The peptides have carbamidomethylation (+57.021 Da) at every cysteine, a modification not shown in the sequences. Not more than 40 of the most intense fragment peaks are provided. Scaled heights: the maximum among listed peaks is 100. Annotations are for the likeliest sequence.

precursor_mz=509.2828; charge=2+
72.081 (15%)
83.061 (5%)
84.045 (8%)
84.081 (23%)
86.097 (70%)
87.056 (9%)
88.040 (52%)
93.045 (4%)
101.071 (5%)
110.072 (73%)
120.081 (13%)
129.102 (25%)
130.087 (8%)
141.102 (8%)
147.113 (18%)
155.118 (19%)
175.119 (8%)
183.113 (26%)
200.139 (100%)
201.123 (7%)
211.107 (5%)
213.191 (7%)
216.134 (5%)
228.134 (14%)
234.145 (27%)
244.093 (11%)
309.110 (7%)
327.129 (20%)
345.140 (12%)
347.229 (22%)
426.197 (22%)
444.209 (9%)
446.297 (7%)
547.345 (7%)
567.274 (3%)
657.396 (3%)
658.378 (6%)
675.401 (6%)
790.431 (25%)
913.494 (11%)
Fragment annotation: 147.11 -> y1 +K, 234.15 -> y2 +S, 347.23 -> y3 +I, 446.30 -> y4 +V, 547.35 -> y5 +T, 675.40 -> y6 +Q, 790.43 -> y7 +D, 228.13 -> b2 +NL, 129.10 -> y1-H2O, 130.09 -> y1-NH3, 216.13 -> y2-H2O, 657.40 -> y6-H2O, 658.38 -> y6-NH3, 211.11 -> b2-NH3, 87.06 -> a1, 200.14 -> a2, 183.11 -> internal TV-H2O, 201.12 -> internal TV, 244.09 -> internal DQ, 327.13 -> internal DQT-H2O, 345.14 -> internal DQT, 444.21 -> internal DQTV, 72.08 -> immonium V, 84.05 -> immonium Q-NH3, 84.08 -> immonium K-NH3, 86.10 -> immonium L/I, 88.04 -> immonium D, 101.07 -> immonium Q
Suggested sequence: NLDQTVISK [firm, 99%]
Modifications: none
Calculated mass: 1016.5502 Da
Matched intensity: 75%
From protein: C-type lectin domain-containing protein (DPMN_160542, A0A9D4ENN9)
Residues: 276-284
Protein's organism: Dreissena polymorpha
Stretches of unproven order: N1-L2

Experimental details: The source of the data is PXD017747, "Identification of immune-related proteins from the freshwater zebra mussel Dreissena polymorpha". The analysed material came from Dreissena polymorpha. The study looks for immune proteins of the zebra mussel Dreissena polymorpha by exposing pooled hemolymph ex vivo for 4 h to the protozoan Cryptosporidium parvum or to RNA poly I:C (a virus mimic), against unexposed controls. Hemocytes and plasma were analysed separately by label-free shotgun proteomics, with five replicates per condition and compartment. The sample was digested using trypsin. Which instrument? Q Exactive HF.